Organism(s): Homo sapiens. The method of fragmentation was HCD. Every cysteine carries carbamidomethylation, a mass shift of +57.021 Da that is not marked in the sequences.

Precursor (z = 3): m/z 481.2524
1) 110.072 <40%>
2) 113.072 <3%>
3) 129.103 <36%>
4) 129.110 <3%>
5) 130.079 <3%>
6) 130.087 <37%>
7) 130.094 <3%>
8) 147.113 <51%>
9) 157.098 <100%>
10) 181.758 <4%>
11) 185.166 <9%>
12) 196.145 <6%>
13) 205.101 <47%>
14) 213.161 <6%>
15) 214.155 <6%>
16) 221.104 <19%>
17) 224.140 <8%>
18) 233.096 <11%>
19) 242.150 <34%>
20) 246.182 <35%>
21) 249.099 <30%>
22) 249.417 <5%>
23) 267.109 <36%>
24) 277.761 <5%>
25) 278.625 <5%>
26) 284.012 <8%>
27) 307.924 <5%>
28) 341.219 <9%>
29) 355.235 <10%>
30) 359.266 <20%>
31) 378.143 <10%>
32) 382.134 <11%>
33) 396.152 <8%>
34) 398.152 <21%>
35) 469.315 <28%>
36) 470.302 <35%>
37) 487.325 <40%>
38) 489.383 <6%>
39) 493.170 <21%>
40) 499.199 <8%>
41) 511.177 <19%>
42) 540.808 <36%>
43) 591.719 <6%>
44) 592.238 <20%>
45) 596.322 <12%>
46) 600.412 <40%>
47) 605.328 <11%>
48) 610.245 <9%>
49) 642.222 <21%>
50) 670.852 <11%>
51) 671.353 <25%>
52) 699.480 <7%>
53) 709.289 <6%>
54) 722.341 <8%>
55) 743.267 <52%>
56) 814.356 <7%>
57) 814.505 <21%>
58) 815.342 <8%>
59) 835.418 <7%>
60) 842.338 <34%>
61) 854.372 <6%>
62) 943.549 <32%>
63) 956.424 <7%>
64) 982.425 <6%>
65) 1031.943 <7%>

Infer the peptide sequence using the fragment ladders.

The 3+ precursor ion, m/z 481.2524, has neutral mass 1440.735 Da.

y ions: C-terminus first, starting mass water plus a proton (19.018):
y1 147.113: +128.095 = K
y2 246.182: +99.069 = V
y3 359.266: +113.084 = L/I
y4 487.325: +128.059 = Q
y5 600.412: +113.087 = L/I
y6 699.480: +99.068 = V
y7 814.505: +115.025 = D
y8 943.549: +129.044 = E
From the last y ion to the whole peptide (MH+): 498.19 = an open gap

Series: b; read from: N-terminus; start: a proton (1.007):
b2 233.096: +232.089 = tentatively M + T, order unknown
b4 499.199: +266.103 = tentatively E + H, order unknown
b6 743.267: +244.068 = tentatively D + E, order unknown
b7 842.338: +99.071 = V

So far the sequence reads <232.089><266.103>EDVLQLVK, with masses in place of the unread parts. Any L could be I.

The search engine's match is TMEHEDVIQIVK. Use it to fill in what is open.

- TM: calculated 232.088, observed 232.089
- EH: calculated 266.102, observed 266.103
Peptide mass: 1440.728 Da (calculated).

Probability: 99%
Ion assignments:
ion	m/z
y(1)	147.113
y(2)	246.182
y(3)	359.266
y(4)	487.325
y(5)	600.412
y(6)	699.480
y(7)	814.505
y(8)	943.549
y(9)++	540.808
y(10)++	605.328
y(11)++	670.852
b(2)	233.096
b(4)	499.199
b(6)	743.267
b(7)	842.338
y(1)-H2O	129.103
y(1)-NH3	130.087
y(4)-H2O	469.315
y(4)-NH3	470.302
y(10)-H2O++	596.322
a(2)	205.101
int(VI-CO)	185.166
int(VI)	213.161
int(IQ-CO)	214.155
int(IQ)	242.150
int(EH-H2O)	249.099
int(EH)	267.109
int(VIQ)	341.219
int(IQI)	355.235
int(EHE-H2O)	378.143
int(HED)	382.134
int(EHE)	396.152
int(MEH)	398.152
int(EHED)	511.177
Imm-H	110.072